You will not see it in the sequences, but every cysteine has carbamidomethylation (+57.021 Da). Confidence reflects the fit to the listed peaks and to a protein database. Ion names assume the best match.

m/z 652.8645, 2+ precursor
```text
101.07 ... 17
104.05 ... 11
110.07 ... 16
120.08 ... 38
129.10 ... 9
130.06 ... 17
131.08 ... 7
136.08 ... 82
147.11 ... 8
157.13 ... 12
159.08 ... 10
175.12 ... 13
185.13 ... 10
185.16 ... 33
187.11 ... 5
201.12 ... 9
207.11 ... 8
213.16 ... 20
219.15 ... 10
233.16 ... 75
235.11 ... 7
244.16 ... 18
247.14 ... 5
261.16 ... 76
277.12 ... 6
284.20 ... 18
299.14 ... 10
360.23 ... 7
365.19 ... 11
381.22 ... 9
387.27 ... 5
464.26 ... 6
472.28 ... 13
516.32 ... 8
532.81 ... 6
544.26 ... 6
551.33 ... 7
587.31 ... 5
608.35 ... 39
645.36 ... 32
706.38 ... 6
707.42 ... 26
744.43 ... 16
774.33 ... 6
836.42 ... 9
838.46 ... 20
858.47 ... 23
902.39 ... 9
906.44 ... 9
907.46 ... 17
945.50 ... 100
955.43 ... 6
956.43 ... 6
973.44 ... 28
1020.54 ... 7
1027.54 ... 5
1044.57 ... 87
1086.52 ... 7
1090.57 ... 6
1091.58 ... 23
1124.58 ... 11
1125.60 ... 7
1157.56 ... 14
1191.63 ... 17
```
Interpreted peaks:
ion	m/z
y1	175.12
y3	387.27
y4	516.32
y5	645.36
y6	744.43
y7	858.47
y8	945.50
y9	1044.57
y10	1191.63
b2	261.16
b3	360.23
y9-NH3	1027.54
a2	233.16
internal VI-CO	185.16
internal VS	187.11
internal VI	213.16
internal FV-CO	219.15
internal FV	247.14
imm. F	120.08
Candidate peptides:
* IFVSNVEEVIR [confident]
Modifications: none
Formula: C59H97N15O18
Calculated monoisotopic mass: 1303.7136 Da
Precursor error: +0.6 ppm
Share of listed intensity explained: 49%
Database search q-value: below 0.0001
Precursor neutral mass: 1303.714 Da

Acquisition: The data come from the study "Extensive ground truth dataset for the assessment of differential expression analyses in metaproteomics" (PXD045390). Protease for the digest: trypsin. Fragmentation was carried out by HCD, with Orbitrap Exploris 480 as the instrument.